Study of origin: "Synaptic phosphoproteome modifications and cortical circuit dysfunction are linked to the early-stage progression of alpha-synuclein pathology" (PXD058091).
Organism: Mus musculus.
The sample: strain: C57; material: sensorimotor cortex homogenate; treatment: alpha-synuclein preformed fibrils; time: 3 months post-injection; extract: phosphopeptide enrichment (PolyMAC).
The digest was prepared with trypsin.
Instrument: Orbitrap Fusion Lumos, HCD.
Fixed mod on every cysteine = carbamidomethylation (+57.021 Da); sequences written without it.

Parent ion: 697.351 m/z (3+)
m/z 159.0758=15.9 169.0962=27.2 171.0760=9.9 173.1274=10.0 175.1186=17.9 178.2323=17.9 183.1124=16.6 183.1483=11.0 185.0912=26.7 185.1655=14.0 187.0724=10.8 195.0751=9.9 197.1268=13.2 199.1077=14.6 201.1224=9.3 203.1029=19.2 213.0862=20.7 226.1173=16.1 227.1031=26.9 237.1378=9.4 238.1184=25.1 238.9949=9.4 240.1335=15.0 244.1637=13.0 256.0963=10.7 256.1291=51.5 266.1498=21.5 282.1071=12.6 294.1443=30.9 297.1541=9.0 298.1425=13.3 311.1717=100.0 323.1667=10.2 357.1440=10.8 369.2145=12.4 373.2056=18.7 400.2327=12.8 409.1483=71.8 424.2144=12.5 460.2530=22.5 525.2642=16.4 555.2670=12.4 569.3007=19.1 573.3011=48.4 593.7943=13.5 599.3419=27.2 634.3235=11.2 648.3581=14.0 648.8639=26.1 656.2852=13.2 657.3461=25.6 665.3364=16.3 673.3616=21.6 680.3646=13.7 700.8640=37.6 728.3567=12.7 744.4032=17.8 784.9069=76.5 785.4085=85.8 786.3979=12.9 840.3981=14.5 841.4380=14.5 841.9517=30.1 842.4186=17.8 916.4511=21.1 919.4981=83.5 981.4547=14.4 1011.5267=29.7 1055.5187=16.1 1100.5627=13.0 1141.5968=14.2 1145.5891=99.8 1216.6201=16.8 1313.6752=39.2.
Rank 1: S(ph)LQLPASPAPEPSTRPAYK - 0.99
Formula: C90H145N24O31P
Calculated monoisotopic mass: 2089.0245 Da
Matched intensity: 49%
Backbone bonds with an ion: 7 of 18
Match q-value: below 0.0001
Protein: Pleckstrin homology domain-containing family A member 6 (Plekha6, Q7TQG1)
Location: 967-985
Protein's organism: Mus musculus
Neutral mass: 2089.031 Da
Ion assignments:
m/z 311.1717: b3-H3PO4
m/z 1145.5891: y10
m/z 785.4085: y15(2+) isotope
m/z 919.4981: y8
m/z 784.9069: y15(2+)
m/z 409.1483: b3
m/z 256.1291: internal PAS
m/z 573.3011: y10(2+)
m/z 1313.6752: y12
m/z 700.8640: y13(2+)
m/z 841.9517: b17-H3PO4(2+)
m/z 657.3461: y12(2+)
m/z 238.1184: internal PAS-H2O
m/z 460.2530: y8(2+)
m/z 266.1498: internal PAP
m/z 1216.6201: y11
m/z 183.1124: b2-H3PO4
m/z 369.2145: internal LPAS